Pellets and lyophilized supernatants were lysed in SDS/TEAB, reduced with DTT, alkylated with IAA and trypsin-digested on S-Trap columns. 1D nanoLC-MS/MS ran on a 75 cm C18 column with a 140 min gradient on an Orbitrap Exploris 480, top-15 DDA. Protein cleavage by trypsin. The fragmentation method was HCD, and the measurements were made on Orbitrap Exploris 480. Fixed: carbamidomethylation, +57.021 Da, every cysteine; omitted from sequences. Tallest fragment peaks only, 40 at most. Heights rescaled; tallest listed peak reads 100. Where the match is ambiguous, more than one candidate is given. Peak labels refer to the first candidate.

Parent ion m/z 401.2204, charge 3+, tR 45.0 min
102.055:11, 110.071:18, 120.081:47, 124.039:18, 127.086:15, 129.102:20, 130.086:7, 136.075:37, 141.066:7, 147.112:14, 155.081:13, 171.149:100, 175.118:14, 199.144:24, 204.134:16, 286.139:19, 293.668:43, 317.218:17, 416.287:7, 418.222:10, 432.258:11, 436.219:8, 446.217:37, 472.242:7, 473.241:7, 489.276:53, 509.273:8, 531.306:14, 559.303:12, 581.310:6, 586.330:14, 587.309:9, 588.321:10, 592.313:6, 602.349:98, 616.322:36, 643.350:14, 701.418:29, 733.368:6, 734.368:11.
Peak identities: y1 175.118; y4 432.258; y5 489.276; y6 586.330; y6^2 293.668; y7 643.350; b4 446.217; b5 559.303; b6 616.322; a4 418.222; a5 531.306
Call: RMSALGPGGLSR 0.99
Modifications: none
Elemental formula: C49H88N18O15S
Calculated mass: 1200.6397 Da
Precursor mass error: -0.3 ppm
Explained intensity: 30%
Backbone bonds with an ion: 6 of 11
Residues the ladder does not order: R1-A4, G9-S11